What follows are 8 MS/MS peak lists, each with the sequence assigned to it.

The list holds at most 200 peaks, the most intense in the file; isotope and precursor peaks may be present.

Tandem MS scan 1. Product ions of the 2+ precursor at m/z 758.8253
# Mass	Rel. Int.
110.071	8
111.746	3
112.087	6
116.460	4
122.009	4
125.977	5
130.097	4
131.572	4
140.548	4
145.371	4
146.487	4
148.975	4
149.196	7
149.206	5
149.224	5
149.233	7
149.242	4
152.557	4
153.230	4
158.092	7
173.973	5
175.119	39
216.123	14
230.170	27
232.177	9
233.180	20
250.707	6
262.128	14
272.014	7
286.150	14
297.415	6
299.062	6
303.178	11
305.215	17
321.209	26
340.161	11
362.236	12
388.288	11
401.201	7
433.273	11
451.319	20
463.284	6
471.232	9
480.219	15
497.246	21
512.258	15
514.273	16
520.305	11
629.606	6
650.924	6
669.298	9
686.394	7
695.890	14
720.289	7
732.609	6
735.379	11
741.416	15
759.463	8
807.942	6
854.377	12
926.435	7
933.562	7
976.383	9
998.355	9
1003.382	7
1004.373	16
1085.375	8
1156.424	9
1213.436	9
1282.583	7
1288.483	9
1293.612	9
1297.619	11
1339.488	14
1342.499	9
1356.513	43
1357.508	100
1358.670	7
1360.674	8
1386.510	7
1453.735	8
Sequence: [+304.2071]-GASC[+45.9877]QGC[+45.9877]PNQR (0.90)
Peak annotations:
175.119 → y1
497.246 → y4-NH3
305.215 → whole tag
514.273 → y4
286.150 → y2-NH3
362.236 → b1
854.377 → b6
303.178 → y2
433.273 → b2
520.305 → b3
340.161 → int(PNQ)
669.298 → b4
158.092 → y1-NH3
720.289 → y6
1003.382 → b7
112.087 → R-NH3 immonium

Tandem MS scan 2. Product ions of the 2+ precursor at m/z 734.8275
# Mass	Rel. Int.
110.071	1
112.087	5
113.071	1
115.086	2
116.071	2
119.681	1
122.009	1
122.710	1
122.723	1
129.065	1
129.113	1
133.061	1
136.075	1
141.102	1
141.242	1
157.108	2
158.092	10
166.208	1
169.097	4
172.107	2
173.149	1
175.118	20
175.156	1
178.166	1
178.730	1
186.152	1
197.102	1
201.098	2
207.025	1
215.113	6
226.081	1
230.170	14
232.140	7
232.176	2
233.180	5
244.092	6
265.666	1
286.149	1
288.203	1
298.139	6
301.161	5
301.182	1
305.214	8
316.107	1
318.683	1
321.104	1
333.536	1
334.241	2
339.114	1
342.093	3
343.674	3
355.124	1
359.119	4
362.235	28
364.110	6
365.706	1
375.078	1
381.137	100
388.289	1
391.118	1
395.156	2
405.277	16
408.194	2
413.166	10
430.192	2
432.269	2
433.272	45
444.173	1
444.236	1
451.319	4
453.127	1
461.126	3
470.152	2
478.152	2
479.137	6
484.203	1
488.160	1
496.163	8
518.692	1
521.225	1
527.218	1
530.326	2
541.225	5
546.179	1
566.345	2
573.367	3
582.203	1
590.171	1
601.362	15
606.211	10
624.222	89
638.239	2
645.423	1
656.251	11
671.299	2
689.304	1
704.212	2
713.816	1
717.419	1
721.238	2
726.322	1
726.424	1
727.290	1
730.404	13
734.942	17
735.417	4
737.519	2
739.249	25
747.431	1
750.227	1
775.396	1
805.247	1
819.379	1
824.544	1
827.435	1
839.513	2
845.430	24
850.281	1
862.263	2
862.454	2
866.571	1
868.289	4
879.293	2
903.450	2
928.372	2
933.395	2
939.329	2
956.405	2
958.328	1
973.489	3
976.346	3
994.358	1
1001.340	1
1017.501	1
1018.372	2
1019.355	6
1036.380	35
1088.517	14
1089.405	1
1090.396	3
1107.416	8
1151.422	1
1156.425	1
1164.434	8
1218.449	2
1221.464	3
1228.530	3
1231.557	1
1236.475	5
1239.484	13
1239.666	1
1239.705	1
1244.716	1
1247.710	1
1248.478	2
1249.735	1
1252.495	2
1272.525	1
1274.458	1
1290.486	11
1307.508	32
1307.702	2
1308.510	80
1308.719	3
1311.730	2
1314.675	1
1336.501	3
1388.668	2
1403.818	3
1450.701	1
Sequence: [+304.2071]-GAPAEDQDC[+45.9877]GR (0.90)
Peak annotations:
381.137 → y3
624.222 → y5
433.272 → b2
1036.380 → y9
362.235 → b1
739.249 → y6
845.430 → b6
175.118 → y1
405.277 → a2
601.362 → b4
1088.517 → b8
730.404 → b5
656.251 → int(PAEDQD)
158.092 → y1-NH3
413.166 → int(PAED)
606.211 → y5-H2O
1107.416 → y10
496.163 → y4
305.214 → whole tag
232.140 → y2
1019.355 → y9-NH3
215.113 → y2-NH3
364.110 → y3-NH3
298.139 → int(PAE)
244.092 → int(DQ)
479.137 → y4-NH3
541.225 → int(PAEDQ)
112.087 → R-NH3 immonium
868.289 → y7
359.119 → int(DQD)
169.097 → int(AP)
1090.396 → y10-NH3
973.489 → b7
573.367 → a4
939.329 → y8
157.108 → y1-H2O
334.241 → a1
530.326 → b3
478.152 → y4-H2O
1018.372 → y9-H2O
721.238 → y6-H2O
141.102 → int(AP-CO)
444.173 → int(AEDQ)
1089.405 → y10-H2O
850.281 → y7-H2O
518.692 → y9(2+)
488.160 → int(EDQD)
207.025 → int(C[+45.9877]G)
129.113 → R immonium

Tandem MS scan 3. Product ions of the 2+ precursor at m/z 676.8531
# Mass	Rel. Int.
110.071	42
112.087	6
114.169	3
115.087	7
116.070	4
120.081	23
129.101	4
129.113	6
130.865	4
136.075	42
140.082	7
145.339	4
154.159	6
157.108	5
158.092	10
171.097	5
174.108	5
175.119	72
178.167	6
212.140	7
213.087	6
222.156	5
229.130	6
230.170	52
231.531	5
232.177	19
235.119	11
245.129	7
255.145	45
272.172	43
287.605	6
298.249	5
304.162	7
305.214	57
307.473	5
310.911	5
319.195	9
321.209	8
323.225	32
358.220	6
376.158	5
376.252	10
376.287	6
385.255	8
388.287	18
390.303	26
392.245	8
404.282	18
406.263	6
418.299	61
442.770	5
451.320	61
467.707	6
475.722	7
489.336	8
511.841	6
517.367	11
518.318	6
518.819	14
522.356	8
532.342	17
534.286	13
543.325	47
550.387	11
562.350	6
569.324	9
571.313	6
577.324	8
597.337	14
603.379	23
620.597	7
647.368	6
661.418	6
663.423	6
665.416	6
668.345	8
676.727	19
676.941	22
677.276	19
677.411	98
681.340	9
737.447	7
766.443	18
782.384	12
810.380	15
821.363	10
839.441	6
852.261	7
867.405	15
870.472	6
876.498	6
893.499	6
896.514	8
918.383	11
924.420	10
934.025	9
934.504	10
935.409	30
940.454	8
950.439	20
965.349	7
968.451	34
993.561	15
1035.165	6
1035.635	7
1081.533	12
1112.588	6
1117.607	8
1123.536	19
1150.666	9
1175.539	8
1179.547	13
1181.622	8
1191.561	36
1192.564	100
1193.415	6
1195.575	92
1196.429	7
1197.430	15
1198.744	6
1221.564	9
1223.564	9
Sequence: [+304.2071]-INC[+45.9877]EGTIPR (0.90)
Peak annotations:
175.119 → y1
418.299 → b1
305.214 → whole tag
543.325 → y5
255.145 → y2-NH3
272.172 → y2
968.451 → b6
935.409 → y8
390.303 → a1
950.439 → b6-H2O
532.342 → b2
867.405 → b5
810.380 → b4
1081.533 → b7
782.384 → a4
918.383 → y8-NH3
821.363 → y7
158.092 → y1-NH3
681.340 → b3
668.345 → p-NH3(2+)
385.255 → y3
940.454 → a6
112.087 → R-NH3 immonium
129.113 → R immonium
157.108 → y1-H2O

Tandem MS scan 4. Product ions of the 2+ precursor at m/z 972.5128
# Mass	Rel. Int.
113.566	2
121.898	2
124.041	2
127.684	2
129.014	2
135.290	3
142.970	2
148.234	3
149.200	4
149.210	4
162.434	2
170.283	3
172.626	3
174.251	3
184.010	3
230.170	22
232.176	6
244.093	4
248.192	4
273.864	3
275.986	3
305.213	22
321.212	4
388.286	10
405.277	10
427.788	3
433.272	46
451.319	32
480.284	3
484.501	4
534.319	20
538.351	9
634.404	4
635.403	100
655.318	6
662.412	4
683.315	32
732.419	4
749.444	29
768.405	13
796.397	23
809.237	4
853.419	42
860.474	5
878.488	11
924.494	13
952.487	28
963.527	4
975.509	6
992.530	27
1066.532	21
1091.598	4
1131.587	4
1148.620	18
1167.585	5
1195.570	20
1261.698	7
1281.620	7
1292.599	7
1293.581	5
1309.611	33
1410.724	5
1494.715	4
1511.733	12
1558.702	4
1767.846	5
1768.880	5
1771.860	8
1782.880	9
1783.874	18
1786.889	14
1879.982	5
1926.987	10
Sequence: [+304.2071]-QTC[+45.9877]LGVNENPSK[+304.2071] (0.90)
Peak annotations:
635.403 → y3
433.272 → b1
853.419 → b5
1309.611 → b9
683.315 → b3
451.319 → y1
749.444 → y4
952.487 → b6
992.530 → y6
796.397 → b4
305.213 → whole tag
1066.532 → b7
534.319 → b2
1195.570 → b8
1148.620 → y8
924.494 → a6
768.405 → a4
1511.733 → y11
878.488 → y5
405.277 → a1
538.351 → y2
1281.620 → a9
1261.698 → y9
1292.599 → b9-NH3
655.318 → a3
975.509 → y6-NH3
860.474 → y5-H2O
1167.585 → a8
1494.715 → y11-NH3
1131.587 → y8-NH3
1091.598 → y7
732.419 → y4-NH3
244.093 → int(NE)

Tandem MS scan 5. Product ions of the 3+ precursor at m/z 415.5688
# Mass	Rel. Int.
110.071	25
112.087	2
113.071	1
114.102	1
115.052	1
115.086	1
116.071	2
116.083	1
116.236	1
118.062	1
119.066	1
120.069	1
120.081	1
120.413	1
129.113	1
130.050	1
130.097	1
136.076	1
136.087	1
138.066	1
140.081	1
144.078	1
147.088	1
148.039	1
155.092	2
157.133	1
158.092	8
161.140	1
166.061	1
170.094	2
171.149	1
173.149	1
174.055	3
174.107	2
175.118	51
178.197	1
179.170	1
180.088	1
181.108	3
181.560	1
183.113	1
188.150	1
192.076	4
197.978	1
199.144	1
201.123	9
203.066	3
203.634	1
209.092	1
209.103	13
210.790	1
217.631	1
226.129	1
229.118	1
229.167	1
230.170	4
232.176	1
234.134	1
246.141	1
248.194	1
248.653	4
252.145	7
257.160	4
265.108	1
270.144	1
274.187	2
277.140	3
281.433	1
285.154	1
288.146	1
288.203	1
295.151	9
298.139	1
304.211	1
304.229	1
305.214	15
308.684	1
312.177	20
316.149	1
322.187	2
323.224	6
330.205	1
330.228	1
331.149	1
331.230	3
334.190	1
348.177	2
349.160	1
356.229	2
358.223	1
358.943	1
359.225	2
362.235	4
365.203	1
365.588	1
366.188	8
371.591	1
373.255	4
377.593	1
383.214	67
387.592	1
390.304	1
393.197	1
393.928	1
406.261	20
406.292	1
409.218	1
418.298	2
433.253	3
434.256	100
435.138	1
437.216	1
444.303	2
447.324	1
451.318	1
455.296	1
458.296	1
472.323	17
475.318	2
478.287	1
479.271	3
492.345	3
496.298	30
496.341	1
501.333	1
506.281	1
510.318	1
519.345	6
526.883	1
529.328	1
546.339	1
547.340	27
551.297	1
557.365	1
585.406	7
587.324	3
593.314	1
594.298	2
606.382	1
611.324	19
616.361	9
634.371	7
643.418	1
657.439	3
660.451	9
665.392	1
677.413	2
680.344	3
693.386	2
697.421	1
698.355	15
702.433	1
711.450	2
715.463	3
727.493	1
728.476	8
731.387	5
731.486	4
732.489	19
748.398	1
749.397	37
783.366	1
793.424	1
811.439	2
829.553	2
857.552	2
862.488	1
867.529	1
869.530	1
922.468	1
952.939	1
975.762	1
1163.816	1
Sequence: [TMTpro]-ELSDIAHR (0.99)
Mods: a TMTpro tag on the N-terminus; Share of listed intensity explained: 70%; Order taken from the database: none
Peak annotations:
434.256 → b1
383.214 → y3
175.118 → y1
749.397 → b4
496.298 → y4
547.340 → b2
110.071 → H immonium
312.177 → y2
406.261 → a1
611.324 → y5
305.214 → whole tag
698.355 → y6
209.103 → int(AH)
616.361 → b3-H2O
295.151 → y2-NH3
201.123 → int(LS)
366.188 → y3-NH3
158.092 → y1-NH3
634.371 → b3
519.345 → a2
731.387 → b4-H2O
248.653 → y4(2+)
479.271 → y4-NH3
680.344 → y6-H2O
203.066 → int(SD)
181.108 → int(AH-CO)
811.439 → y7
594.298 → y5-NH3
322.187 → int(IAH)
112.087 → R-NH3 immonium
529.328 → b2-H2O
316.149 → int(LSD)
298.139 → int(LSD-H2O)
183.113 → int(LS-H2O)
606.382 → a3
862.488 → b5
229.118 → int(DI)
365.203 → y3-H2O
437.216 → int(DIAH)
593.314 → y5-H2O
478.287 → y4-H2O
793.424 → y7-H2O
129.113 → R immonium

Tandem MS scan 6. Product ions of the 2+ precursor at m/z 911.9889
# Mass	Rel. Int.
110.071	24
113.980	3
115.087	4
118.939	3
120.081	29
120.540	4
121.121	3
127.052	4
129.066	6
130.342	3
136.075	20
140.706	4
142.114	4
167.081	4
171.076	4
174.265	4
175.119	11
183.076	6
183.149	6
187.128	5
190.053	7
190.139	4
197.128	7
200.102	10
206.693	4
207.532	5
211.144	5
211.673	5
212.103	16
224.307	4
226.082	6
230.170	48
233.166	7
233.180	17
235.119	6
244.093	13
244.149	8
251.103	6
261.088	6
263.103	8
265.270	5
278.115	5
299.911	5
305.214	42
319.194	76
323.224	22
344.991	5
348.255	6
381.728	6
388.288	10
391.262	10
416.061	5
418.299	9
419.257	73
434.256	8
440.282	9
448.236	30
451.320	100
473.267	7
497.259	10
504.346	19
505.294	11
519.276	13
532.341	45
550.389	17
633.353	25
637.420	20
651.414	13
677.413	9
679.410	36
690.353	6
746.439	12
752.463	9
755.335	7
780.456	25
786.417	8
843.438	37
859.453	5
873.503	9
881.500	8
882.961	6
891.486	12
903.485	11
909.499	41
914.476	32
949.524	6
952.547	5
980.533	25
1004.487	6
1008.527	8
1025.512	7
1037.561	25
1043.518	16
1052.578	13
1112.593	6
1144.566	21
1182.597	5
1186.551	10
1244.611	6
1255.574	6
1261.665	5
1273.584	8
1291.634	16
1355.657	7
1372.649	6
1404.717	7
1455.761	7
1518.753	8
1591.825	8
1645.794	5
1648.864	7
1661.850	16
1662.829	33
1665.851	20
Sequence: [+304.2071]-NLFTEAGC[+45.9877]SVK[+304.2071] (0.90)
Peak annotations:
451.320 → y1
419.257 → b1
532.341 → b2
305.214 → whole tag
909.499 → b5
843.438 → y5
679.410 → b3
914.476 → y6
120.081 → F immonium
980.533 → b6
780.456 → b4
1037.561 → b7
1144.566 → y8
637.420 → y3
504.346 → a2
550.389 → y2
1291.634 → y9
1043.518 → y7
651.414 → a3
891.486 → b5-H2O
391.262 → a1
1186.551 → b8
752.463 → a4
1273.584 → b9
881.500 → a5
786.417 → y4
1404.717 → y10
1025.512 → y7-H2O
1255.574 → b9-H2O
1372.649 → b10
129.066 → int(AG)
952.547 → a6

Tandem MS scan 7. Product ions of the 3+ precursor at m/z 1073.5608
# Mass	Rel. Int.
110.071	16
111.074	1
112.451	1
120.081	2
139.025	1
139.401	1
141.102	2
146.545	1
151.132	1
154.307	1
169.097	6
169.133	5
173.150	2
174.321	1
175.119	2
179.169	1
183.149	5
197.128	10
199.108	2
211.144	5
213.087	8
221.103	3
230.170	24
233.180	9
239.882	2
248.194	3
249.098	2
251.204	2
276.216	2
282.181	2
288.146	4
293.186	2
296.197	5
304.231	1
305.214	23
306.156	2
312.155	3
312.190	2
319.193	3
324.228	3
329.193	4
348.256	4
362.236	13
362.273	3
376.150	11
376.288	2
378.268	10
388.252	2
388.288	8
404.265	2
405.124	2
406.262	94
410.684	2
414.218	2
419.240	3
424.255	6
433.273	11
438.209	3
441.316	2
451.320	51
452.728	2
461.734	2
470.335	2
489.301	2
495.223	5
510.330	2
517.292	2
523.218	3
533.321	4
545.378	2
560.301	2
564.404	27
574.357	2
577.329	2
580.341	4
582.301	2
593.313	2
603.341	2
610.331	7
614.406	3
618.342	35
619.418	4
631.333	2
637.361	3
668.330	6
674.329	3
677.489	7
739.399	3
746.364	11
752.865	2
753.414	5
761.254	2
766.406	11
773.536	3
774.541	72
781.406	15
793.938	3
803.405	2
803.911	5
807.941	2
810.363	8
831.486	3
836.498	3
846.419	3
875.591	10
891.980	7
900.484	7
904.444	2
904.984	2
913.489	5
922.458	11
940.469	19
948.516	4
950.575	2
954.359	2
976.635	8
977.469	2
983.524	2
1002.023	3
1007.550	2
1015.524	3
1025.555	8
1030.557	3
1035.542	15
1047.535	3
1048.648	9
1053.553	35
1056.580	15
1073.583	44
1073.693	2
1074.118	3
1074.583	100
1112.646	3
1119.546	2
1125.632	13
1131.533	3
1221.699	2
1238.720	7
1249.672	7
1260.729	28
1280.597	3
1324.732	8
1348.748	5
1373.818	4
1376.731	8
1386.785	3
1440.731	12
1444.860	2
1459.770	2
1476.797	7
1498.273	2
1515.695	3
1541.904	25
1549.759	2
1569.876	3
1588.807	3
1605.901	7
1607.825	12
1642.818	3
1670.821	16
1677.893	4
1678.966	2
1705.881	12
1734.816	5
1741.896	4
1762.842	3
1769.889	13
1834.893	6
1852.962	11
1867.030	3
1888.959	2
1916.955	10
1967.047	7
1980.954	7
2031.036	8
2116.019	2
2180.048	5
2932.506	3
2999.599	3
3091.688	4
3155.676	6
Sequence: [+304.2071]-EM[+15.9949]NDM[+15.9949]K[+304.2071]DTEVFIC[+45.9877]TTPLLK[+304.2071] (0.90)
Peak annotations:
406.262 → a1
774.541 → y4
451.320 → y1
564.404 → y2
305.214 → whole tag
1670.821 → b9-CH4SO
1769.889 → b10-CH4SO
1125.632 → y7
1440.731 → b7-CH4SO
746.364 → b4-CH4SO
875.591 → y5
1916.955 → b11-CH4SO
810.363 → b4
976.635 → y6
1238.720 → y8
1980.954 → b11
677.489 → y3
1734.816 → b9
324.228 → int(PLL)
631.333 → b3-CH4SO
1221.699 → y8-NH3
120.081 → F immonium
752.865 → b7(2+)
517.292 → b2-CH4SO
312.190 → int(TPL)

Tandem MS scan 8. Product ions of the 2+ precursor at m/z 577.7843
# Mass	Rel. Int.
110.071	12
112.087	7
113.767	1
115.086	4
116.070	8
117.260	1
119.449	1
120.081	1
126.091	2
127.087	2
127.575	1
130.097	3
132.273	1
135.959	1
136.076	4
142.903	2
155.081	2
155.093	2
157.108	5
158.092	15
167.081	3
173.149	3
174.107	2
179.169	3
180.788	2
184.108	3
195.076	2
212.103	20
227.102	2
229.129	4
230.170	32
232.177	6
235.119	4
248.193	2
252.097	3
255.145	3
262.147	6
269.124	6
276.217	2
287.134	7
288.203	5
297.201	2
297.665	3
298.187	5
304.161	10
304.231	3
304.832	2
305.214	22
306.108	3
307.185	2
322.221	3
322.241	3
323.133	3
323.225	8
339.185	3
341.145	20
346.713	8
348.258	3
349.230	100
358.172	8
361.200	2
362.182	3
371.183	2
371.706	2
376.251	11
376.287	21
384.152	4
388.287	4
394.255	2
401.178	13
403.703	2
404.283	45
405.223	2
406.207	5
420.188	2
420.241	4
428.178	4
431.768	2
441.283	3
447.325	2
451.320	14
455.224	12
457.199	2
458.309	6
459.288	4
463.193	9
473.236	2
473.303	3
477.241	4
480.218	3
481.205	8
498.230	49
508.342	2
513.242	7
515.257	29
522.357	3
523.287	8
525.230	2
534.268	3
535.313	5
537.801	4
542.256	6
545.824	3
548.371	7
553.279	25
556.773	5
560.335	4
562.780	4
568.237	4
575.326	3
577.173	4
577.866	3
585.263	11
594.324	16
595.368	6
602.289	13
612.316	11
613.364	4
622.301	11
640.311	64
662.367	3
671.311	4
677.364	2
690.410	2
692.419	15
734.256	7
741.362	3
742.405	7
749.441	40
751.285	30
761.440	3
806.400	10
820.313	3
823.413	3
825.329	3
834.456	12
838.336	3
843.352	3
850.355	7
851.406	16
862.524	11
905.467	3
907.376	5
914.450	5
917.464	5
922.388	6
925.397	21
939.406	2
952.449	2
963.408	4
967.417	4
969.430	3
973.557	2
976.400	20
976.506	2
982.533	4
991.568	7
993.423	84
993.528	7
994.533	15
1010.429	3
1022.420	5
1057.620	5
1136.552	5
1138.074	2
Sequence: [+304.2071]-VC[+45.9877]SPNER (0.90)
Peak annotations:
640.311 → b3
498.230 → y4-NH3
404.283 → b1
751.285 → y6
515.257 → y4
553.279 → b2
305.214 → whole tag
376.287 → a1
341.145 → int(PNE)
851.406 → b5
158.092 → y1-NH3
602.289 → y5
401.178 → y3-NH3
612.316 → a3
585.263 → y5-NH3
622.301 → b3-H2O
304.161 → y2
112.087 → R-NH3 immonium
287.134 → y2-NH3
734.256 → y6-NH3
157.108 → y1-H2O
428.178 → int(SPNE)
823.413 → a5
323.133 → int(PNE-H2O)

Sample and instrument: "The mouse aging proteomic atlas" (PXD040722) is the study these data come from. The material is from Mus musculus. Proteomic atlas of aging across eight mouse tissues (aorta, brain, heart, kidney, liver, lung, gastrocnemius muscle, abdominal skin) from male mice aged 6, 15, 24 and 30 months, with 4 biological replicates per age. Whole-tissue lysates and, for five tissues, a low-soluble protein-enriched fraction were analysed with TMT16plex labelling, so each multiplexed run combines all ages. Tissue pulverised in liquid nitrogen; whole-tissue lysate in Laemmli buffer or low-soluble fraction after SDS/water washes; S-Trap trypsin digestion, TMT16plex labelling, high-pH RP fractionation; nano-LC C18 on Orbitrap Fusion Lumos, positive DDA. The enzyme used for digestion was trypsin. Instrument | Orbitrap Fusion Lumos.